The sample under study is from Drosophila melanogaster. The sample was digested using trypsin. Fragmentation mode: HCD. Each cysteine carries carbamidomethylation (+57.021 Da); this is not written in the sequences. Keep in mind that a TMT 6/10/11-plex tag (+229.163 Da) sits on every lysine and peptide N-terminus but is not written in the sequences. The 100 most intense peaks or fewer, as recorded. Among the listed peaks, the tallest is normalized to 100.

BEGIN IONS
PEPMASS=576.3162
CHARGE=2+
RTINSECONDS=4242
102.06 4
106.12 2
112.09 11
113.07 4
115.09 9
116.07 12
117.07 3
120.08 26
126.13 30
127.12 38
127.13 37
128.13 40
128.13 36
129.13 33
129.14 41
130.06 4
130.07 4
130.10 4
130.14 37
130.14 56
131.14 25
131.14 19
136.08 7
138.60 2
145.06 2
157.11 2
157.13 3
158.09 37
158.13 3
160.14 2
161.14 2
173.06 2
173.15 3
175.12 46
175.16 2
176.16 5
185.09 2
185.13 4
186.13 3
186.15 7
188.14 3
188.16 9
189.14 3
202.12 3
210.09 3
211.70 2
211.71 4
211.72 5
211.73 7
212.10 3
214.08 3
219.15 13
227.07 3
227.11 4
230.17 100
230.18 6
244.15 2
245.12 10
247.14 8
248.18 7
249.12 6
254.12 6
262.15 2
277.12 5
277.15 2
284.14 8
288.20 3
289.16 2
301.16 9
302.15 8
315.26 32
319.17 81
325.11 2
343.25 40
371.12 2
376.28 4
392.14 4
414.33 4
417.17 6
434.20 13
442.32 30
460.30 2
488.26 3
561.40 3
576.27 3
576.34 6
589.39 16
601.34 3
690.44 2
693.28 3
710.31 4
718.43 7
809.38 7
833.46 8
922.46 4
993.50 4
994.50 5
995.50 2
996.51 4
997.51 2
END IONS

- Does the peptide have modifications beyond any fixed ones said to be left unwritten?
  Negative.

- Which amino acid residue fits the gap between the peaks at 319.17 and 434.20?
  The gap amounts to 115.03; the matching residue is aspartate (D) at residue mass 115.03.

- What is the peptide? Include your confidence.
  IVFEDGSR, 0.99

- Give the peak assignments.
  102.06,E immonium
112.09,R-NH3 immonium
117.07,internal GS-CO
120.08,F immonium
126.13,reporter
127.12,reporter
127.13,reporter
128.13,reporter
128.13,reporter
129.13,reporter
129.14,reporter
130.14,reporter
130.14,reporter
131.14,reporter
131.14,reporter
145.06,internal GS
157.11,y1-H2O
158.09,y1-NH3
173.06,internal DG
175.12,y1
219.15,internal VF-CO
230.17,tag ion
245.12,y2-NH3
247.14,internal VF
249.12,internal FE-CO
262.15,y2
277.12,internal FE
301.16,y3-H2O
302.15,y3-NH3
315.26,a1
319.17,y3
343.25,b1
392.14,internal FED
414.33,a2
417.17,y4-NH3
434.20,y4
442.32,b2
561.40,a3
589.39,b3
690.44,a4
693.28,y6-NH3
710.31,y6
718.43,b4
809.38,y7
833.46,b5

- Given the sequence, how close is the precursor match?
  The m/z should be 576.3165 in theory, so the error is -0.6 ppm.